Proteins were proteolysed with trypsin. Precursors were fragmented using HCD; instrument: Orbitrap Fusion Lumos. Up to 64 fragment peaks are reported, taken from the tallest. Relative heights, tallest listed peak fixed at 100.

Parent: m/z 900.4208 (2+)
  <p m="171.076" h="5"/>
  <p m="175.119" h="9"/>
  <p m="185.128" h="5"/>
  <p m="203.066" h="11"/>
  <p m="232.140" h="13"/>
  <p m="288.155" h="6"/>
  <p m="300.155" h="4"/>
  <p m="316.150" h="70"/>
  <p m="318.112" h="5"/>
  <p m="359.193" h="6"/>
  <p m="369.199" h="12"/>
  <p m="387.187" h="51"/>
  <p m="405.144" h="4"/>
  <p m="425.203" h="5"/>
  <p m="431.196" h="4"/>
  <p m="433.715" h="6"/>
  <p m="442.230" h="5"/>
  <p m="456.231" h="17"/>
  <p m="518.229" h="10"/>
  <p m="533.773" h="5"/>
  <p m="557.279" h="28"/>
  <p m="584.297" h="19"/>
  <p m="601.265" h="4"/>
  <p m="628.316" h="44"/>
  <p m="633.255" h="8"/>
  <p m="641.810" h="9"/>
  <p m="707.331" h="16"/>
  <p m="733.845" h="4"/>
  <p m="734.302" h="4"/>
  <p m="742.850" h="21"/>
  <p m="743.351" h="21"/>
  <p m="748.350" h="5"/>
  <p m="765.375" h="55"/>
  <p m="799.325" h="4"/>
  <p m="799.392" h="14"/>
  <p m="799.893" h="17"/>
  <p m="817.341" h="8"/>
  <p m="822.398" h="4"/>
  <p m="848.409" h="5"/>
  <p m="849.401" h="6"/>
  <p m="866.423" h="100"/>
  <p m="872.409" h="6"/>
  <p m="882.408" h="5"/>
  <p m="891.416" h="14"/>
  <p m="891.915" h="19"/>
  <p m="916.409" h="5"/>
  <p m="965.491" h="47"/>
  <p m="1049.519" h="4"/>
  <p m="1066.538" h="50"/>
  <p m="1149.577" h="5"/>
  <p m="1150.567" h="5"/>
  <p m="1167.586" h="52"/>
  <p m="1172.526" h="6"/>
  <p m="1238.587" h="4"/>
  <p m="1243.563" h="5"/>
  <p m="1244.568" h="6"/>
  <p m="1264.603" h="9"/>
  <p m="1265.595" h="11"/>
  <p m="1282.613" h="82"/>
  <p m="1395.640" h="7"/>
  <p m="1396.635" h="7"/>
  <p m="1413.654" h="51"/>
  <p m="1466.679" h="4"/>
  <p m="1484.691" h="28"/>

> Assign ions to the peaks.
175.119 y1+ +R; 232.140 y2+ +G; 369.199 y3+ +H; 456.231 y4+ +S; 557.279 y5+ +T; 628.316 y6+ +A; 765.375 y7+ +H; 866.423 y8+ +T; 433.715 y8++; 965.491 y9+ +V; 1066.538 y10+ +T; 533.773 y10++; 1167.586 y11+ +T; 584.297 y11++; 1282.613 y12+ +D; 641.810 y12++; 1413.654 y13+ +M; 707.331 y13++; 1484.691 y14+ +A; 742.850 y14++; 799.392 y15++ +I; 203.066 b2+ +SD; 316.150 b3+ +I; 387.187 b4+ +A; 518.229 b5+ +M; 633.255 b6+ +D; 734.302 b7+ +T; 1172.526 b11+; 1243.563 b12+ +A; 748.350 y7-NH3+; 848.409 y8-H2O+; 849.401 y8-NH3+; 425.203 y8-NH3++; 1049.519 y10-NH3+; 1149.577 y11-H2O+; 1150.567 y11-NH3+; 1264.603 y12-H2O+; 1265.595 y12-NH3+; 1395.640 y13-H2O+; 1396.635 y13-NH3+; 1466.679 y14-H2O+; 733.845 y14-H2O++; 817.341 b8-H2O+; 916.409 b9-H2O+; 288.155 a3+; 359.193 a4+; 891.416 prec-H2O++; 891.915 prec-NH3++; 185.128 int. IA; 300.155 int. DIA; 318.112 int. AMD; 431.196 int. DIAM; 743.351 y14++ 13C; 799.893 y15++ 13C; 1244.568 b12+ 13C

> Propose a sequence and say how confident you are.
SDIAMDTTVTHATSHGR
Certainty: firm

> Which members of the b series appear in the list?
b2, b3, b4, b5, b6, b7, b11 and b12.